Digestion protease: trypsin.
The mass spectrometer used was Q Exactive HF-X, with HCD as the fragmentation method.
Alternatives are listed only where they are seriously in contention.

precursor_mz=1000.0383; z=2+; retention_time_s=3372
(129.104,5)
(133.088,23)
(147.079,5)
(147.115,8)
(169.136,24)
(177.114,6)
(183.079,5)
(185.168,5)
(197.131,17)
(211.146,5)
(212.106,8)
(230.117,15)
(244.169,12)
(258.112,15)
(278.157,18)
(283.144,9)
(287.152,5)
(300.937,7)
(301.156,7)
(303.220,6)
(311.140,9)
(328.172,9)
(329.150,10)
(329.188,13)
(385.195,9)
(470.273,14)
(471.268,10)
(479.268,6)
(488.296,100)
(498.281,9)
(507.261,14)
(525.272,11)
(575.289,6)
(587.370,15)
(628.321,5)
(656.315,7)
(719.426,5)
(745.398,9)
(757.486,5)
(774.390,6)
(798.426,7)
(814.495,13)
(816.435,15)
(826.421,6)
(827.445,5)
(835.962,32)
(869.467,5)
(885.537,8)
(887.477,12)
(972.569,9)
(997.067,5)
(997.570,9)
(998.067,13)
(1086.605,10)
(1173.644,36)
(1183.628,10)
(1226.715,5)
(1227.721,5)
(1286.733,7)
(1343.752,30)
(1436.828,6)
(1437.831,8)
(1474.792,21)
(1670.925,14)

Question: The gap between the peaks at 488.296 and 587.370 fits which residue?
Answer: Delta = 99.074; match: valine (V) (residue mass 99.068).

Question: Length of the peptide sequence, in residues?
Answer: 21 residues.

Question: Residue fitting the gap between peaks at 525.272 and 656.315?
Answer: The difference is 131.043, which corresponds to methionine (M), residue mass 131.040.

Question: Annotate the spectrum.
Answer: 129.104 (y1-H2O) | 147.115 (y1) | 169.136 (internal PV-CO) | 183.079 (b2-H2O) | 197.131 (internal PV) | 211.146 (internal PI) | 230.117 (a3) | 258.112 (b3) | 278.157 (y2) | 301.156 (a4) | 311.140 (b4-H2O) | 328.172 (internal PVM) | 329.150 (b4) | 385.195 (internal PVMG) | 471.268 (y4-NH3) | 488.296 (y4) | 498.281 (internal PVMGI) | 507.261 (b6-H2O) | 525.272 (b6) | 587.370 (y5) | 628.321 (a7) | 656.315 (b7) | 798.426 (a9) | 814.495 (y8) | 826.421 (b9) | 827.445 (y17-NH3 2+) | 835.962 (y17 2+) | 885.537 (y9) | 972.569 (y10) | 1086.605 (y11) | 1173.644 (y12) | 1286.733 (y13) | 1343.752 (y14) | 1474.792 (y15) | 1670.925 (y17)

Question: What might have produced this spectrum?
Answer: EAGAPVMGISNSAGGIVPIMK, probability 99%

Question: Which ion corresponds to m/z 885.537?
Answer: m/z 885.537 is labelled y9, which refers to the last 9 residues (AGGIVPIMK), charge 1+.